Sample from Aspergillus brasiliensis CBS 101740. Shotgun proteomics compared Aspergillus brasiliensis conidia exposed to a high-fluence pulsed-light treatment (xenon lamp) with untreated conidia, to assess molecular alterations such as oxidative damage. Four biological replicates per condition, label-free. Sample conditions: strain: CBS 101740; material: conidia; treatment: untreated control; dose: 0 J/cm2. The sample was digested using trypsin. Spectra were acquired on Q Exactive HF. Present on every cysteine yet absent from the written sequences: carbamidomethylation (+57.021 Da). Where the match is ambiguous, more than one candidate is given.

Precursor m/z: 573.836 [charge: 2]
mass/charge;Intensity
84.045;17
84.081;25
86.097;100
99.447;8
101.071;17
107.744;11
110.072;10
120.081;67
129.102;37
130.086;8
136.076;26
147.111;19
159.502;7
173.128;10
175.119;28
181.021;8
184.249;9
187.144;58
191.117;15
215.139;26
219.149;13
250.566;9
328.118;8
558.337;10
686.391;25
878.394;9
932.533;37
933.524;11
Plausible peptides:
1) TIFVQQLAAR, very likely, 90%
Molecular formula: C52H87N15O14
Calculated mass: 1145.6557 Da
Matched intensity: 61%
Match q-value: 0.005
Protein: RRM domain-containing protein (ASPBRDRAFT_27243, A0A1L9UR86)
Residues: 181-190
Order taken from the database: T1-I2, F3-V4, Q6-A9
Explained peaks: {"y1+": 175.119, "y5+": 558.337, "y6+": 686.391, "y8+": 932.533, "b2+": 215.139, "a2+": 187.144, "imm(Q-NH3)": 84.045, "imm(L/I)": 86.097, "imm(Q)": 101.071, "imm(F)": 120.081}